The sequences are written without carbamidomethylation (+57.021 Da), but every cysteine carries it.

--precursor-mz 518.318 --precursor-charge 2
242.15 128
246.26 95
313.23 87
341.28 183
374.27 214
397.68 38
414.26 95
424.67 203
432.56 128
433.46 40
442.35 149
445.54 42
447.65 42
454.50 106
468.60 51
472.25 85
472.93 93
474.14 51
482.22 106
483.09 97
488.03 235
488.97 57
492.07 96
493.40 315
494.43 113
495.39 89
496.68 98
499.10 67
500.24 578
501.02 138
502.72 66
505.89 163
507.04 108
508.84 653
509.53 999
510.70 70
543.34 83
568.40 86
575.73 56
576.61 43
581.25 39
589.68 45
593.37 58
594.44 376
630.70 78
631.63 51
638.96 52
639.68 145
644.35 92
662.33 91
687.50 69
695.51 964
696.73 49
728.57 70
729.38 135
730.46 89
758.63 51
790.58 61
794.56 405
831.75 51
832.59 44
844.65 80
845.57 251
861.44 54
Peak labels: 242.15 b3 | 313.23 a4 | 341.28 b4 | 442.35 b5 | 454.50 y8(2+) | 493.40 y4 | 494.43 y4 13C | 509.53 parent-H2O(2+) | 543.34 b6 | 594.44 y5 | 695.51 y6 | 794.56 y7
Candidate peptides:
- AGIVTTLQAR[Label:13C(6)] [99%]
Modifications: a heavy SILAC label on R10 | Formula: C38[13C]6H80N14O14 | Matched intensity: 41% | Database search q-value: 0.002 | Protein: DNA replication licensing factor MCM2 (MCM2, P29469) | Protein positions: 634-643 | Order not fixed by the main ion series: A1-G2, L7-R10

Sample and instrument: The analysed material came from Saccharomyces cerevisiae. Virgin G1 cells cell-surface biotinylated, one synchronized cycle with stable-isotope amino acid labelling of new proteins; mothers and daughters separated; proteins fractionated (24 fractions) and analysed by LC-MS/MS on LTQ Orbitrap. Proteins were digested with trypsin. Mass spectrometer: LTQ Orbitrap. The fragment scans are low resolution (about ±0.5 m/z).